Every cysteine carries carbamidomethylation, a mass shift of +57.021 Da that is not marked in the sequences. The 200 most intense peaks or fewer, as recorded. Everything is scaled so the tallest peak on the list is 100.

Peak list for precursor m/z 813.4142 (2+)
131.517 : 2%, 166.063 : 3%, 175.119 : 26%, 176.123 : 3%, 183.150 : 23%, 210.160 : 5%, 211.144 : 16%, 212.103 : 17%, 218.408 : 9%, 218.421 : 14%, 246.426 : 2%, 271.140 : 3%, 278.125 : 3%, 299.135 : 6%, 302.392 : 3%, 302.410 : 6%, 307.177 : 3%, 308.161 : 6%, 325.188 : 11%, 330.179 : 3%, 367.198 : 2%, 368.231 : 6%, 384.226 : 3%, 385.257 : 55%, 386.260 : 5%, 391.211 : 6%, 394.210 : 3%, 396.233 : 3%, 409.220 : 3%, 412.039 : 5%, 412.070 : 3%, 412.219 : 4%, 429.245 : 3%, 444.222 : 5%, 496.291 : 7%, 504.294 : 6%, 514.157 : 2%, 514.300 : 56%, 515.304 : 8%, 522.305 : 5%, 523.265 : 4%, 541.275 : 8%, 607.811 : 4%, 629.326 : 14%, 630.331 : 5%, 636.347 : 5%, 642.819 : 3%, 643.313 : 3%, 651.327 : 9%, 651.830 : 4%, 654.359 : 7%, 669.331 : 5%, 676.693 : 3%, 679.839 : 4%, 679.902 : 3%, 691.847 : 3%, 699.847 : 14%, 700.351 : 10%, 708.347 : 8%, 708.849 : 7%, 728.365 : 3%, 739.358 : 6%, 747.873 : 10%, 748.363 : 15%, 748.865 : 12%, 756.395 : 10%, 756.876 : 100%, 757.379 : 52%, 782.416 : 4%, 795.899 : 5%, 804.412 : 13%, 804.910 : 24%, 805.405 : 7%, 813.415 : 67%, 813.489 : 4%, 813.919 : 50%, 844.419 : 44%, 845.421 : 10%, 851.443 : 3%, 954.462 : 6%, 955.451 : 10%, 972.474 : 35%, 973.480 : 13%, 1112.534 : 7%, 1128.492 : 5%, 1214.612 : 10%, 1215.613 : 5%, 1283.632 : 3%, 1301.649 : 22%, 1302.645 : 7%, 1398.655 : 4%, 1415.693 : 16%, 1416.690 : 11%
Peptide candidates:
#1 LPNSK[+114.0429]QSQDEPLR	99%
Chemical formula: C67H112N22O25 | Precursor error: -1.9 ppm | Matched intensity: 84% | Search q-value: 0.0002 | From protein: TAR DNA-binding protein 43 (TARDBP, Q13148)
Ions assigned: y1 at 175.119; y1 13C at 176.123; a2 at 183.150; b2 at 211.144; internal-PN at 212.103; internal-PNS at 299.135; b3-H2O at 307.177; b3-NH3 at 308.161; b3 at 325.188; internal-SK[+114.0429] at 330.179; y3-NH3 at 368.231; a4 at 384.226; y3 at 385.257; y3 13C at 386.260; b4-H2O at 394.210; b4 at 412.219; internal-NSK[+114.0429] at 444.222; y4-H2O at 496.291; y4 at 514.300; y4 13C at 515.304; internal-PNSK[+114.0429] at 541.275; y9^2+ at 607.811; y5 at 629.326; y5 13C at 630.331; b5-H2O at 636.347; y10-NH3^2+ at 642.819; y10^2+ at 651.327; y10^2+ 13C at 651.830; b5 at 654.359; internal-PNSK[+114.0429]Q at 669.331; y11^2+ at 708.347; y11^2+ 13C at 708.849; y12-H2O^2+ at 747.873; y12-NH3^2+ at 748.363; y12-NH3^2+ 13C at 748.865; y12^2+ at 756.876; y12^2+ 13C at 757.379; b6 at 782.416; precursor-H2O^2+ at 804.412; precursor-NH3^2+ at 804.910; precursor-NH3^2+ 13C at 805.405; precursor^2+ at 813.415; precursor^2+ 13C at 813.919; y7 at 844.419; y7 13C at 845.421; b7-H2O at 851.443; y8-H2O at 954.462; y8-NH3 at 955.451; y8 at 972.474; y8 13C at 973.480; b9 at 1112.534; y9 at 1214.612; y9 13C at 1215.613; y10-H2O at 1283.632; y10 at 1301.649; y10 13C at 1302.645; y11-NH3 at 1398.655; y11 at 1415.693; y11 13C at 1416.690

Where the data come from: Sample source (organism): Homo sapiens. Recorded for this sample: strain: U2OS; material: cells; treatment: MG132 (proteasome inhibitor); dose: 10 µM; time: 4 h; medium: DMEM with 10% fetal bovine serum; extract: diGly (K-ε-GG) antibody enrichment; fraction: pool P1. The proteins were cleaved with trypsin. Spectra from Q Exactive, fragmentation method HCD.